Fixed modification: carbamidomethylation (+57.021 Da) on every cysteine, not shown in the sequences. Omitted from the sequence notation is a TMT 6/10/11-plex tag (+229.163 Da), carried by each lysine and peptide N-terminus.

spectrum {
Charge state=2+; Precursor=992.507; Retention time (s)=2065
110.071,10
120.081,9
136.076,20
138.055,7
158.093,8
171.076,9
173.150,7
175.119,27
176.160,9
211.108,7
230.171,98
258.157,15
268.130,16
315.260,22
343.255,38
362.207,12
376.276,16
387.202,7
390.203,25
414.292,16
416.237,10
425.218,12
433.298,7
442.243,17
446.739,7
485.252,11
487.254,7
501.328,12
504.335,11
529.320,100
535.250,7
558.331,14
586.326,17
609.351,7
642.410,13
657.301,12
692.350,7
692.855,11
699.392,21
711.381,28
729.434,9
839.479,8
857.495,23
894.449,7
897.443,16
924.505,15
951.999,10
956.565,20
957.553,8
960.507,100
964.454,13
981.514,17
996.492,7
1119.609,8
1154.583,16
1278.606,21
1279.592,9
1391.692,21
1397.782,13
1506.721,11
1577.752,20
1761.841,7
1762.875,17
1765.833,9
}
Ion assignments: y1 +R (175.119); b1 +I (343.255); b2 +A (414.292); b3 +D (529.320); b4 +I (642.410); b5 +S (729.434); b6 +Q (857.495); b7 +V (956.565); y1-NH3 (158.093); y2-CH4SO (258.157); y3-CH4SO (387.202); y8-CH4SO (964.454); y11-CH4SO (1278.606); y12-CH4SO (1391.692); y13-CH4SO (1506.721); y14-CH4SO (1577.752); b6-H2O (839.479); a1 (315.260); a3 (501.328); parent-CH4SO^2 (960.507); immonium Y (136.076); cleaved tag (230.171)
Shortlist:
1) IADISQVYTQNAEM[+15.9949]R: 0.99
Elemental formula: C81[13C]4H139N22[15N]O29S
Intensity explained: 56%
Protein: Proteasome subunit alpha type-6 (PSMA6, P60900)
Protein positions: 118-132
Organism: Homo sapiens
Order not fixed by the main ion series: Y8-M14

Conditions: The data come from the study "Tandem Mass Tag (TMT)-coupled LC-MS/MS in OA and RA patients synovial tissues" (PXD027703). Biological source: Homo sapiens. Sample conditions: run type: fraction series; material: synovial tissue; mixed groups: rheumatoid arthritis pools and osteoarthritis pools; extract: high pH reversed-phase peptide fraction. The proteins were cleaved with trypsin. Mass spectrometer Q Exactive, fragmentation HCD.